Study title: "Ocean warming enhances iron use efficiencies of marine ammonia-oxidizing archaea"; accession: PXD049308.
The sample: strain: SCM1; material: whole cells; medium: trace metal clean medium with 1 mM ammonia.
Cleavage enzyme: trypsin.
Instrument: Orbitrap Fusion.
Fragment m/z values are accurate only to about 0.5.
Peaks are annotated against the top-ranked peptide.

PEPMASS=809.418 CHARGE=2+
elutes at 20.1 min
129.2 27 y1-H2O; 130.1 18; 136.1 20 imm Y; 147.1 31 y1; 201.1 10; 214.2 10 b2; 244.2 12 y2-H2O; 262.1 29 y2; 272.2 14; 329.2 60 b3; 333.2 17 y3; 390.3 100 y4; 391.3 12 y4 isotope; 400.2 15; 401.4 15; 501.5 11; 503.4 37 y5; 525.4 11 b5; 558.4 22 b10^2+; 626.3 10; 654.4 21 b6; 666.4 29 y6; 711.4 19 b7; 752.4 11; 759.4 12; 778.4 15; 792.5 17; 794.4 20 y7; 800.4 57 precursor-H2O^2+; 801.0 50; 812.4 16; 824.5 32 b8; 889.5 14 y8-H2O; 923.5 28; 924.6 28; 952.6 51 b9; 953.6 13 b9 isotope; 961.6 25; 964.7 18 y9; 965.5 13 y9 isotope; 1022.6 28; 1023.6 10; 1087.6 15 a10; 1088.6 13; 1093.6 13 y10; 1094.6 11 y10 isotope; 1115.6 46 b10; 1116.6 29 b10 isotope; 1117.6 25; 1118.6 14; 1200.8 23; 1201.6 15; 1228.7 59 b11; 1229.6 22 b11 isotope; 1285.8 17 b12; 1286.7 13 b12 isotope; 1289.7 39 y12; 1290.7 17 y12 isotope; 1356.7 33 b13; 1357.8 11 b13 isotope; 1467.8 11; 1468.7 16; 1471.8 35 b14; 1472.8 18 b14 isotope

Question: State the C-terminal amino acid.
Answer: The residue is lysine (K).

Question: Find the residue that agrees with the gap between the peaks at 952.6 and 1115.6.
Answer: The observed gap, 163.0, agrees with the residue mass of tyrosine (Y), 163.1.

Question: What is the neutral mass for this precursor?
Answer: The value is 1616.821 Da, the product of (m/z − 1.00728) and 2.

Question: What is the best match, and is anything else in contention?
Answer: GRDPVEGIQYIGADK
Match confidence: 0.99

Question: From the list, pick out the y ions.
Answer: y1, y2, y3, y4, y5, y6, y7, y9, y10 and y12.

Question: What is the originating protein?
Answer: LPPG domain containing protein (Nmar_0626, A9A393), residues 168 to 182.

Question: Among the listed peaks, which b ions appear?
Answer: b2, b3, b5, b6, b7, b8, b9, b10, b11, b12, b13 and b14.

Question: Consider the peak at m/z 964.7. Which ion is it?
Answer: That peak, m/z 964.7, is y9: the last 9 residues (GIQYIGADK), charge 1+.